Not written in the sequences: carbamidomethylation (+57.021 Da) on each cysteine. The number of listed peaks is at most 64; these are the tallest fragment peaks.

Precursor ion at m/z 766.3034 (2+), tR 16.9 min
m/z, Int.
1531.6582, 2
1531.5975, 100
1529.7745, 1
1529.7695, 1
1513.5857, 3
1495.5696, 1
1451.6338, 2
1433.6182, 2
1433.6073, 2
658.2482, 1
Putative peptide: AEQES[Phospho]GLY[Phospho]RYR
Confidence: very weak, 20%
Also possible: AEQESGLY[Phospho]RY[Phospho]R (very weak, 20%); AEQES[Phospho]GLYRY[Phospho]R (very weak, 15%); other (weak, 45%)
Precursor neutral mass: 1530.592 Da
Assigned peaks (best match):
* 1531.5975 = precursor

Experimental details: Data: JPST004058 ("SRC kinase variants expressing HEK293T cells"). The sample under study is from Homo sapiens. Protease for the digest: trypsin.